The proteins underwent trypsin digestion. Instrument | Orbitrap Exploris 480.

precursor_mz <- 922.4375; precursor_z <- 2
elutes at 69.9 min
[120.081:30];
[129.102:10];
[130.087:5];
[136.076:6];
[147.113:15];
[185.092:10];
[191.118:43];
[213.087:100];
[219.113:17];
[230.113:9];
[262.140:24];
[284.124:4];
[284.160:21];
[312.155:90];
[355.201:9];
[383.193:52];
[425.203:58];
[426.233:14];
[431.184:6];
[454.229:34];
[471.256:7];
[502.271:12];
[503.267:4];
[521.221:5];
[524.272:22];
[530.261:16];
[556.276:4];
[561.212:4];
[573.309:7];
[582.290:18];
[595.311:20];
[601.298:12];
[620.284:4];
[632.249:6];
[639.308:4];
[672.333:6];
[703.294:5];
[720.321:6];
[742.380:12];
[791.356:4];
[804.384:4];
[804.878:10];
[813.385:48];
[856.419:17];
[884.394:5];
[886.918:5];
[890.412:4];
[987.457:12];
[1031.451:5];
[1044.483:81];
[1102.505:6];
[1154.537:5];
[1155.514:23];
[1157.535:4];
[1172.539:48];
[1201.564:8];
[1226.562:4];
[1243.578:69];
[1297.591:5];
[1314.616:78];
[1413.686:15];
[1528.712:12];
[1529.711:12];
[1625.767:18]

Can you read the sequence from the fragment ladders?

Since the precursor at m/z 922.4375 has charge 2+, its neutral mass is 1842.860 Da.

y series, C-terminal residue first, counted from water plus a proton (19.018):
y1 147.113: +128.095 = K
y2 262.140: +115.027 = D
y3 425.203: +163.063 = Y
y4 524.272: +99.069 = V
y5 595.311: +71.039 = A
y6 742.380: +147.069 = F
y7 856.419: +114.039 = N
y8 987.457: +131.038 = M
y9 1044.483: +57.026 = G
y10 1172.539: +128.056 = Q
y11 1243.578: +71.039 = A
y12 1314.616: +71.038 = A
y13 1413.686: +99.070 = V
y14 1528.712: +115.026 = D
y15 1625.767: +97.055 = P
From the final y ion to the whole peptide (MH+): 218.10 = a gap that could be A + F

Reading the b ions from the N-terminus, with a proton (1.007) as the start:
b2 219.113: +218.106 = a gap that could be A + F
b(n) 530.261: +311.148 = an unassigned stretch
b(n) 601.298: +71.037 = A
b(n) 672.333: +71.035 = A
b(n) 1102.505: +430.172 = an unassigned stretch

Result: <218.106>PDVAAQGMNFAVYDK, incomplete where a mass is shown.

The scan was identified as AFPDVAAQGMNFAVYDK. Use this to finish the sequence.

The gap of 218.106 is AF, calculated 218.106.
Its calculated mass is 1842.861 Da, and the precursor gives 1842.860.

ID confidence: secure, 99%
Matched peaks:
120.081 Imm-F
129.102 y1-H2O
130.087 y1-NH3
136.076 Imm-Y
147.113 y1
185.092 int(PD-CO)
191.118 a2
213.087 int(PD)
219.113 b2
262.140 y2
312.155 int(PDV)
383.193 int(PDVA)
425.203 y3
454.229 int(PDVAA)
524.272 y4
530.261 b5
582.290 int(PDVAAQ)
595.311 y5
601.298 b6
672.333 b7
742.380 y6
804.384 y15-H2O^2
804.878 y15-NH3^2
813.385 y15^2
856.419 y7
886.918 y16^2
987.457 y8
1044.483 y9
1102.505 b11
1154.537 y10-H2O
1155.514 y10-NH3
1172.539 y10
1226.562 y11-NH3
1243.578 y11
1297.591 y12-NH3
1314.616 y12
1413.686 y13
1528.712 y14
1529.711 y14+i
1625.767 y15